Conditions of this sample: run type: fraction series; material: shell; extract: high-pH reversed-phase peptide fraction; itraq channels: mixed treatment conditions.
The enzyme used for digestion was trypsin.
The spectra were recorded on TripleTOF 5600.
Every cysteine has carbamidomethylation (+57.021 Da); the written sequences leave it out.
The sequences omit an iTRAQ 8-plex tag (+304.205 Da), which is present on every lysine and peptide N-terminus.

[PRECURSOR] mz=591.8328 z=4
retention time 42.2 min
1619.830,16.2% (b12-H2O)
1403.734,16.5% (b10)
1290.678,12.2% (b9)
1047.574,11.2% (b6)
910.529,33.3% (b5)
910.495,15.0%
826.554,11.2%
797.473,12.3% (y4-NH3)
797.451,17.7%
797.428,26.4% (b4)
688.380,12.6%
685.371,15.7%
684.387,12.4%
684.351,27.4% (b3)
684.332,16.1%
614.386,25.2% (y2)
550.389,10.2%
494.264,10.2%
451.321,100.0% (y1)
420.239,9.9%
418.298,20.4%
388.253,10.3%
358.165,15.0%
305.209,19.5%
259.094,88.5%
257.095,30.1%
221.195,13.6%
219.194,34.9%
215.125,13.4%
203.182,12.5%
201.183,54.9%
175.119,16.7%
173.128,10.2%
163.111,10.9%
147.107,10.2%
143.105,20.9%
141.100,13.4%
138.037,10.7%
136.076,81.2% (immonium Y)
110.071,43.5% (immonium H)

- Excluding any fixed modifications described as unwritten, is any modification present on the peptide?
  Yes, deamidation on N8.

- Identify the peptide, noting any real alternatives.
  TYDLIHAN[Deamidated]GLFSLYK
Probability: 0.90
Also possible: -

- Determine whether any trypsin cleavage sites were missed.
  Missed cleavages: none.

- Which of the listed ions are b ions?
  b3, b4, b5, b6, b9 and b10.

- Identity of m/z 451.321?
  mz=451.321; ion=y1; description=the last residue (K), charge 1+

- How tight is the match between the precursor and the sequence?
  The expected m/z is 591.8319, making the error +1.5 ppm.